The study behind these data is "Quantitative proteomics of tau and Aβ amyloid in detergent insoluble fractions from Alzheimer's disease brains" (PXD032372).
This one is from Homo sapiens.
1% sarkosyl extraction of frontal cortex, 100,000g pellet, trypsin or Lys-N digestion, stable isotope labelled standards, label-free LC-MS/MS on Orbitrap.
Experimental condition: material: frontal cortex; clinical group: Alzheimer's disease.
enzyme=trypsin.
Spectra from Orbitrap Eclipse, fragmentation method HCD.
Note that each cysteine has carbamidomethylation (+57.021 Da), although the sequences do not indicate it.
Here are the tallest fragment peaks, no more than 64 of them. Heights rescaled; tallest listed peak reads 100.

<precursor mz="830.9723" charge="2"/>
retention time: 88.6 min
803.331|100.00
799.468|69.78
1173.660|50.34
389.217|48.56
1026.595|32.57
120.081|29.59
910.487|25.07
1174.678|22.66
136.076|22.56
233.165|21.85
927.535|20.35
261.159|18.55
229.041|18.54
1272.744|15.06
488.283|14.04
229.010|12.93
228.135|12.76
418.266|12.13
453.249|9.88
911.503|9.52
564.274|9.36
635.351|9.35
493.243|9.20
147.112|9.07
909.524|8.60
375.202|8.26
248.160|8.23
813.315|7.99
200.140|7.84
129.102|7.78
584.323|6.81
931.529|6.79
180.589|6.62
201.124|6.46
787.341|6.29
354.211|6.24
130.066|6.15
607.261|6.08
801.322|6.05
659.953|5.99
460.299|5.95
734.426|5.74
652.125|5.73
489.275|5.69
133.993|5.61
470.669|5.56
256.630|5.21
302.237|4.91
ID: FLQVFVQPANVAVTK (prob. 99%)
Calculated mass: 1659.9348 Da; Error: -2.9 ppm; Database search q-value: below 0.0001; From protein: Rho GTPase-activating protein 39 (ARHGAP39, Q9C0H5); Location: 1017-1031
Peak annotations: 147.11 y1 | 248.16 y2 | 418.27 y4 | 799.47 y8 | 927.54 y9 | 1026.60 y10 | 1173.66 y11 | 1272.74 y12 | 261.16 b2 | 389.22 b3 | 488.28 b4 | 635.35 b5 | 734.43 b6 | 129.10 y1-H2O | 909.52 y9-H2O | 910.49 y9-NH3 | 233.17 a2 | 200.14 int QV-CO | 201.12 int VT | 228.14 int QV | 375.20 int QVF | 453.25 int PANVA | 120.08 imm F